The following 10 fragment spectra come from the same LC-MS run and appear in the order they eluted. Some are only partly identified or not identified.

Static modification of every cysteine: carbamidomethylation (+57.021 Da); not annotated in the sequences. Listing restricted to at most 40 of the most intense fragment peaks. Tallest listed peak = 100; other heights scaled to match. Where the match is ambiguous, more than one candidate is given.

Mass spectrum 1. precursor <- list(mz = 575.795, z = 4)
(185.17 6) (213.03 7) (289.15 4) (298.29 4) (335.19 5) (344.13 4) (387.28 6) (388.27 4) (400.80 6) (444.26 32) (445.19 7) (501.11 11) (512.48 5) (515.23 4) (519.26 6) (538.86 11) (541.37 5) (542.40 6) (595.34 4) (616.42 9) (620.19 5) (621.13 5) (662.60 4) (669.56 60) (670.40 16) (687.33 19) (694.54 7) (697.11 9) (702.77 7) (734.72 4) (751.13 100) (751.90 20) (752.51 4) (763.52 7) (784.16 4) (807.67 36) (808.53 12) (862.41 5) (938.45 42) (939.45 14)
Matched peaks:
* 387.28 = y3 +PDR
* 444.26 = y4 +G
* 687.33 = y6 +QN(deam)
* 400.80 = y7++ +L
* 541.37 = b5
* 512.48 = b9++
* 669.56 = b12++ +SNI
* 751.13 = b13++ +Y
* 501.11 = b13+++
* 807.67 = b14++ +L
* 538.86 = y9++ or b14+++
* 445.19 = y4 M+1
ID: KLISVDTEHSNIYLQN(deam)GPDR, 0.95
Formula: C99H158N28O35
Bonds covered: 7 of 19
Protein: Ceruloplasmin (CP, P00450)
Species: Homo sapiens

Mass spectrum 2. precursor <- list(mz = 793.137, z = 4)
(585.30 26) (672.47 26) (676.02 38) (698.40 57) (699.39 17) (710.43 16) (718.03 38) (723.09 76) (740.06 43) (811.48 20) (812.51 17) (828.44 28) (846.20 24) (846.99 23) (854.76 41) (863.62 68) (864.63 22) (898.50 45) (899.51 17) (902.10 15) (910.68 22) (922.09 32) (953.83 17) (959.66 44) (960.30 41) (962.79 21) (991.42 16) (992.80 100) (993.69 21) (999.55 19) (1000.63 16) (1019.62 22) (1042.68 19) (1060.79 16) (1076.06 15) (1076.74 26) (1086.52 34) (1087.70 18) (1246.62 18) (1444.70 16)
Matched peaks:
* 585.30 = y5
* 698.40 = y6 +L
* 811.48 = y7 +L
* 898.50 = y8 +S
* 999.55 = y9 +T
* 1086.52 = y10 +S
* 1246.62 = y11 +C
* 1444.70 = y13 +PT
* 723.09 = y13++
* 846.20 = y15++ +SC
* 910.68 = y16++ +Q
* 922.09 = y24+++
* 992.80 = y26+++ +VL
* 710.43 = b6
* 676.02 = b12++
* 740.06 = b13++ +Q
* 863.62 = b15++ +SC
* 962.79 = b17++ +PT
* 1042.68 = b18++ +C
* 959.66 = y25+++ or b26+++
* 699.39 = y6 M+1
* 899.51 = y8 M+1
* 1087.70 = y10 M+1
ID: GHVLFRPTVSQQQSCPTCSTSLLN(-nh3)GHFK, 0.70; or something else, 0.30

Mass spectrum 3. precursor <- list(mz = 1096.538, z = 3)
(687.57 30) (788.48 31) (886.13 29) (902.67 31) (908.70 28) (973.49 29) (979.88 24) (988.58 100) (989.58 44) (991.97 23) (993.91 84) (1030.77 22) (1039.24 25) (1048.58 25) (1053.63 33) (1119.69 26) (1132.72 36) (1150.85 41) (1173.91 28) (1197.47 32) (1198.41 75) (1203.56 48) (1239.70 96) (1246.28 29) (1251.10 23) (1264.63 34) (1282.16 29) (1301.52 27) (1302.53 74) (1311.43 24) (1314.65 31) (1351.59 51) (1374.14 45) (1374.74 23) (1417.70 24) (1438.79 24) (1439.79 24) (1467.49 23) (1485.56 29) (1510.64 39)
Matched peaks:
* 687.57 = y5
* 788.48 = y6 +T
* 988.58 = y8 +SL
* 1264.63 = y10 +YL
* 1351.59 = y11 +S
* 1438.79 = y12 +S
* 993.91 = y17++
* 1314.65 = y23++
* 1302.53 = b13
* 1150.85 = b22++
* 1251.10 = b24++ +SL
* 1301.52 = b25++ +T
* 989.58 = y8 M+1
* 1439.79 = y12 M+1
ID: AGVETTTPSKQSN(deam)NKYAASSYLSLTPEQWK, 0.45; or AGVETTTPSKQSNN(deam)KYAASSYLSLTPEQWK, 0.25; or AGVETTTPSKQ(deam)SNNKYAASSYLSLTPEQWK, 0.10; or something else, 0.20
Too few site-determining ions to place the modification firmly.

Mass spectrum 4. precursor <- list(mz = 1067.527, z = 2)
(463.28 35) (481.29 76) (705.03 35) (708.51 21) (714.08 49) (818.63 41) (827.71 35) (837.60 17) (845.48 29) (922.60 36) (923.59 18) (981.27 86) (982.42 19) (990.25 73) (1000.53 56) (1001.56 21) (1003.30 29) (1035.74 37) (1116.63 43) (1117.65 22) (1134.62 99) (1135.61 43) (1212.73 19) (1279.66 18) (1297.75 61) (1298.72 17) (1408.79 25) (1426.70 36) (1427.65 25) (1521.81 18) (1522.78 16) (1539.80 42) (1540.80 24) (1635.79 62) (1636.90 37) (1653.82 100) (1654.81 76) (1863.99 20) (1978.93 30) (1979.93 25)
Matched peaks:
* 481.29 = y4
* 708.51 = y6 +LN
* 837.60 = y7 +E
* 1000.53 = y8 +Y
* 1212.73 = y10 +LV
* 1003.30 = y17++
* 922.60 = b8
* 1134.62 = b10 +LV
* 1297.75 = b11 +Y
* 1426.70 = b12 +E
* 714.08 = b12++
* 1539.80 = b13 +L
* 1653.82 = b14 +N
* 827.71 = b14++
* 1863.99 = b16 +PL
* 1978.93 = b17 +D
* 990.25 = b17++
* 463.28 = y4-H2O
* 1116.63 = b10-H2O
* 1279.66 = b11-H2O
* 1408.79 = b12-H2O
* 1521.81 = b13-H2O
* 1635.79 = b14-H2O
* 923.59 = b8 M+1
* 1001.56 = y8 M+1
* 1135.61 = b10 M+1
* 1298.72 = b11 M+1
* 1427.65 = b12 M+1
* 1540.80 = b13 M+1
* 1636.90 = b14-H2O M+1
* 1654.81 = b14 M+1
* 1979.93 = b17 M+1
ID: EGAIHREELVYELNPLDH, 0.99
Formula: C94H144N26O31
Bonds covered: 9 of 17

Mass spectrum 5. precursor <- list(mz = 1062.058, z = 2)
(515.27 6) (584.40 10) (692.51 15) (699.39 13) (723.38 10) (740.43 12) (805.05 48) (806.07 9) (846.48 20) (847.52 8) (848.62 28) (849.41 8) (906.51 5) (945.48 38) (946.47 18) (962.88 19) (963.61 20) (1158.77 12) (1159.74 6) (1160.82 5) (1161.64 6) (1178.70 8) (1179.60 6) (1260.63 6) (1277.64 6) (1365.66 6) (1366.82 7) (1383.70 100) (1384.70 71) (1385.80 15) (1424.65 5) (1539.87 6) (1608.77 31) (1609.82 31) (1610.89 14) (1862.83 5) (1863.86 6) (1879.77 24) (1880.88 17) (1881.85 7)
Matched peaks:
* 584.40 = y5
* 699.39 = y6 +D
* 846.48 = y7 +F
* 945.48 = y8 +V
* 1158.77 = y10 +NV
* 1383.70 = y12 +PQ
* 692.51 = y12++
* 1608.77 = y14 +PQ
* 805.05 = y14++
* 848.62 = y15++ +S
* 962.88 = y17++ +N(deam)N
* 515.27 = b5
* 740.43 = b7 +PQ
* 1178.70 = b11
* 1277.64 = b12 +V
* 1424.65 = b13 +F
* 1539.87 = b14 +D
* 1879.77 = b17 +VQI
* 1365.66 = y12-H2O
* 1366.82 = y12-NH3
* 723.38 = b7-NH3
* 1161.64 = b11-NH3
* 1260.63 = b12-NH3
* 1862.83 = b17-NH3
* 847.52 = y7 M+1
* 946.47 = y8 M+1
* 1159.74 = y10 M+1
* 1179.60 = b11 M+1
* 1384.70 = y12 M+1
* 1609.82 = y14 M+1
* 1863.86 = b17-NH3 M+1
* 1880.88 = b17 M+1
ID: VVN(deam)NSPQPQNVVFDVQIPK, 0.50; or VVNN(deam)SPQPQNVVFDVQIPK, 0.45
Too few site-determining ions to place the modification firmly.
Protein: Inter-alpha-trypsin inhibitor heavy chain H2 (ITIH2, P19823)
Species: Homo sapiens

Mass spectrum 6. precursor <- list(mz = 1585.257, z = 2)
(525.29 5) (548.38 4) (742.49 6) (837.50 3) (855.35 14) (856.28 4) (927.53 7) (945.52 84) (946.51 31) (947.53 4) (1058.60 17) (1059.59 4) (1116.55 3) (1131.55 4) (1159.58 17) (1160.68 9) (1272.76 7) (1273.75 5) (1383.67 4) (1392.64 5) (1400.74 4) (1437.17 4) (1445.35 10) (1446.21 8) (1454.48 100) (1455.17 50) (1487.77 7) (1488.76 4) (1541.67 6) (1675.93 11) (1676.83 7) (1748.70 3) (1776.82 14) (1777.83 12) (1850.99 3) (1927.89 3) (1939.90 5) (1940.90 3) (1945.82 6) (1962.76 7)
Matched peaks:
* 548.38 = y5
* 945.52 = y9
* 1058.60 = y10 +L
* 1159.58 = y11 +T
* 1272.76 = y12 +L
* 1400.74 = y13 +Q
* 1487.77 = y14 +S
* 1675.93 = y16 +TS
* 1776.82 = y17 +T
* 1939.90 = y18 +Y
* 1454.48 = y28++
* 1116.55 = b11
* 1392.64 = b13 +LY
* 1383.67 = y13-NH3
* 1445.35 = y28-H2O++
* 525.29 = b5-H2O
* 946.51 = y9 M+1
* 1059.59 = y10 M+1
* 1160.68 = y11 M+1
* 1273.75 = y12 M+1
* 1488.76 = y14 M+1
* 1676.83 = y16 M+1
* 1777.83 = y17 M+1
* 1940.90 = y18 M+1
ID: NFPPSQDASGDLYTTSSQLTLPATQCLAGK picked at isotope +1, 0.85; or something else, 0.15
Formula: C136H214N36O49S
Bonds covered: 12 of 29
Protein: Immunoglobulin heavy constant alpha 1 (IGHA1, P01876)
Species: Homo sapiens

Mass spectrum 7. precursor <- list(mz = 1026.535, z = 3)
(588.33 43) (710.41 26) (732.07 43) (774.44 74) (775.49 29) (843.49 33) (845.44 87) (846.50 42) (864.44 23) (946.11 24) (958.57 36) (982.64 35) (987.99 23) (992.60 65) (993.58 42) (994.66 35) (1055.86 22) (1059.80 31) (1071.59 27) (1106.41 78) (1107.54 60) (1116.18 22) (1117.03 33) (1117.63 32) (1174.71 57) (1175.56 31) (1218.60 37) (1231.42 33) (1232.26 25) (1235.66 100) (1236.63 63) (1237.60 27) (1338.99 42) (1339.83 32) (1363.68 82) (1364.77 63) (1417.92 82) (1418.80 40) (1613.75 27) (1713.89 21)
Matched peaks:
* 588.33 = y5
* 774.44 = y7 +GE
* 845.44 = y8 +A
* 992.60 = y9 +F
* 1235.66 = y11 +EN
* 1363.68 = y12 +K
* 732.07 = y13++ +V
* 1059.80 = y18++
* 1117.03 = y19++ +D
* 1174.71 = y20++ +D
* 1231.42 = y21++ +I
* 1338.99 = y23++ +SK
* 1417.92 = y25++ +GT
* 843.49 = b8
* 958.57 = b9 +D
* 1071.59 = b10 +I
* 1613.75 = b14
* 1116.18 = b19++
* 710.41 = b7-H2O
* 775.49 = y7 M+1
* 846.50 = y8 M+1
* 993.58 = y9 M+1
* 1236.63 = y11 M+1
* 1364.77 = y12 M+1
ID: LQGTSKIDDIWNLEVKENFAGEATLQR picked at isotope +2, 0.98
Formula: C135H215N37O45
Bonds covered: 14 of 26
Protein: Apolipoprotein B-100 (APOB, P04114)
Species: Homo sapiens

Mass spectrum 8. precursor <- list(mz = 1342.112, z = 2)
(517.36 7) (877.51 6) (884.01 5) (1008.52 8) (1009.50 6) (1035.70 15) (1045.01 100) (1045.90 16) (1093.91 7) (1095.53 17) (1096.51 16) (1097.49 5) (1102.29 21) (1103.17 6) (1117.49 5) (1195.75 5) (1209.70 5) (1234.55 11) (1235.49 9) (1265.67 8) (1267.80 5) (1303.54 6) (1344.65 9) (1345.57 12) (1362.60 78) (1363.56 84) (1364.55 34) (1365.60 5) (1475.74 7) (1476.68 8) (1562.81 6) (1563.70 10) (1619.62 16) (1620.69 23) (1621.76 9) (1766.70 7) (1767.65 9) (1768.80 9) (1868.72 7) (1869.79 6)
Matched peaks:
* 517.36 = y4
* 877.51 = y7 +CAE
* 1008.52 = y8 +M
* 1095.53 = y9 +S
* 1265.67 = y11 +GL
* 1362.60 = y12 +P
* 1562.81 = y14 +SL
* 1619.62 = y15 +G
* 1766.70 = y16 +F
* 884.01 = y16++
* 1102.29 = y20++
* 1344.65 = y12-H2O
* 1345.57 = y12-NH3
* 1035.70 = y19-H2O++
* 1267.80 = y23-H2O++
* 1303.54 = b12-H2O
* 1009.50 = y8 M+1
* 1767.65 = y16 M+1
ID: MYSVN(deam)GYTFGSLPGLSMCAEDRVK, 0.30; or something else, 0.70

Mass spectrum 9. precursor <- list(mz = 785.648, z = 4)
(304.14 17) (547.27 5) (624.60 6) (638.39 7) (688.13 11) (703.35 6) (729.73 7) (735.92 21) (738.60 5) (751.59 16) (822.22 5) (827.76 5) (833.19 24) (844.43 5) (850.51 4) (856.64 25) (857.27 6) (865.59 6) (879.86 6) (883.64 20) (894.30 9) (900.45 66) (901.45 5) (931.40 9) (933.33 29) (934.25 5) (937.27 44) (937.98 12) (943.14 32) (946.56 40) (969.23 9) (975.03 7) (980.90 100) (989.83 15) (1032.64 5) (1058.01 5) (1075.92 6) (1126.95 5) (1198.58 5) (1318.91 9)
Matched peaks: none
ID: no reliable match

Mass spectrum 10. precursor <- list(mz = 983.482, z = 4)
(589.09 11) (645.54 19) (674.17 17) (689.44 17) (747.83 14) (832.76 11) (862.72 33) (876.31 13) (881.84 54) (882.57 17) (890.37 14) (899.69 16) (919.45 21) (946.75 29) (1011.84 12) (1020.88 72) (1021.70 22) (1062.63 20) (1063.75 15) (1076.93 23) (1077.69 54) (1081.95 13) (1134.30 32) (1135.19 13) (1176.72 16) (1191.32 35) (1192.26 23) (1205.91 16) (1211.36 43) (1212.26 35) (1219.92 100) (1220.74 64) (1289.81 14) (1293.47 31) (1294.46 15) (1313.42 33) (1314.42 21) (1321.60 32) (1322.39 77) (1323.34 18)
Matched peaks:
* 1020.88 = y17++
* 1076.93 = y18++ +L
* 1134.30 = y19++ +N
* 1191.32 = y20++ +N
* 1219.92 = y21++ +G
* 1293.47 = y22++ +F
* 862.72 = y22+++
* 1321.60 = y23++ +G
* 919.45 = y24+++ +L
* 1211.36 = y32+++
* 689.44 = b7
* 899.69 = b9 +PL
* 1062.63 = b10 +Y
* 1176.72 = b11 +N
* 589.09 = b11++
* 1289.81 = b12 +L
* 645.54 = b12++
* 674.17 = b13++ +G
* 890.37 = b17++
* 946.75 = b18++ +L
* 881.84 = y23+++ or y15++
* 1063.75 = b10 M+1
ID: N(deam)AIGGKFPLYNLGFGNNLNYNFLENMALENHGFAR, 0.70; or something else, 0.30

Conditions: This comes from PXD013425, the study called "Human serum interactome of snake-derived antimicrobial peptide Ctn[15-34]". Organism(s): Homo sapiens. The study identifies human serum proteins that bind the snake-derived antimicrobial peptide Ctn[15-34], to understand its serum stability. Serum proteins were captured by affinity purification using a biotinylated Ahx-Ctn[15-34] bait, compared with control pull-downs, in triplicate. enzyme=trypsin. Instrument: LTQ Orbitrap Velos, CID. Fragment tolerance: 0.5 m/z.